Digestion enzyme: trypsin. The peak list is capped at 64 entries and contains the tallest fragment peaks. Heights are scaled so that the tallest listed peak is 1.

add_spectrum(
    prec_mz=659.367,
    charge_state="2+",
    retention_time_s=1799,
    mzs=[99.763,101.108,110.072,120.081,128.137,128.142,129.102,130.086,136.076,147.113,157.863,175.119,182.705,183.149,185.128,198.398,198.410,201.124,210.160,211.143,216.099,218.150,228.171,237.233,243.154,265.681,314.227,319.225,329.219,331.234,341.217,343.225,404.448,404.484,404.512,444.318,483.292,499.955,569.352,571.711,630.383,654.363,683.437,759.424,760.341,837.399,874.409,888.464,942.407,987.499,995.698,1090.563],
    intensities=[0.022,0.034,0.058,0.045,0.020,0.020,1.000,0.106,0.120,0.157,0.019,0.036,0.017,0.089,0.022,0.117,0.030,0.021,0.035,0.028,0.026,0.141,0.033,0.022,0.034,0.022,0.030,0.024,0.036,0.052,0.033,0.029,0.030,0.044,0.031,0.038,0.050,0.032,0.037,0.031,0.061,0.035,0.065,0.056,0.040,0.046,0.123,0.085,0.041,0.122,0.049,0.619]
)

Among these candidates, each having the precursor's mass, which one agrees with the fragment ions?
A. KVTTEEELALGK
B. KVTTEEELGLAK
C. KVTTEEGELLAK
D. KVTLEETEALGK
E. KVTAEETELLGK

C. b and y ions with a match: 7 for A, 10 for B, 12 for C, 4 for D and 4 for E.

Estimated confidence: confident
Peak labels: 101.108 -> a1, 129.102 -> y1-H2O, 130.086 -> y1-NH3, 147.113 -> y1, 185.128 -> int. LA, 201.124 -> y2-NH3, 210.160 -> b2-H2O, 211.143 -> b2-NH3, 218.150 -> y2, 228.171 -> b2, 329.219 -> b3, 331.234 -> y3, 444.318 -> y4, 630.383 -> y6, 759.424 -> y7, 874.409 -> b8, 888.464 -> y8, 987.499 -> b9, 1090.563 -> y10